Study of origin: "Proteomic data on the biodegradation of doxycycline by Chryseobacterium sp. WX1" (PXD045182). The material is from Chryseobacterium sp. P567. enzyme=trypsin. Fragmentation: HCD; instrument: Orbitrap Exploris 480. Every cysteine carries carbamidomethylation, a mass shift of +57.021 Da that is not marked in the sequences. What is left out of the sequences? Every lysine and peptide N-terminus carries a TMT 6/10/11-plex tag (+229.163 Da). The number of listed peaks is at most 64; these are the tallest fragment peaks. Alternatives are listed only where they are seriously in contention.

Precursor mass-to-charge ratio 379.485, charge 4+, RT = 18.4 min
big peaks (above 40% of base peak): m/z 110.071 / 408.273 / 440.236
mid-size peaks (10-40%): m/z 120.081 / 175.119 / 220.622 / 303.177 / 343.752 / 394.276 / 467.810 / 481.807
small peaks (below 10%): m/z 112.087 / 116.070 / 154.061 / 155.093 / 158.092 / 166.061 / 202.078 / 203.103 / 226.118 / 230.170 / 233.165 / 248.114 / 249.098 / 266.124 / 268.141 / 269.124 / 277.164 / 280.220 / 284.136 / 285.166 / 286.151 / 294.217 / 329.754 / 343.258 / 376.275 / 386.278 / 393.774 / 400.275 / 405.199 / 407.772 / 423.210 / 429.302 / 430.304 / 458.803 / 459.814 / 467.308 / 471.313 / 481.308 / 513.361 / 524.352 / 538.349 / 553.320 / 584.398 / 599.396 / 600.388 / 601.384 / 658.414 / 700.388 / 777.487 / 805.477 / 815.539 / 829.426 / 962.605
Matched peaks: 110.071 is immonium H, 112.087 is immonium R-17, 120.081 is immonium F, 158.092 is y1-17, 175.119 is y1, 220.622 is y3(2+), 230.170 is intact tag, 266.124 is internal-HQ, 277.164 is y4(2+), 285.166 is y2-18, 286.151 is y2-17, 294.217 is b1(2+), 303.177 is y2, 343.752 is b2(2+), 408.273 is b3(2+), 423.210 is y3-17, 440.236 is y3, 481.807 is b4(2+), 538.349 is b5(2+), 553.320 is y4, 700.388 is y5, 815.539 is b3, 829.426 is y6, 962.605 is b4
Best candidate: KVEFIHQR
Conf.: confident, 99%
Other contenders: none
Modified residues: only the fixed ones | Theoretical neutral mass: 1513.9135 Da | Share of listed intensity explained: 71% | Measured neutral mass: 1513.911 Da | Order taken from the database: none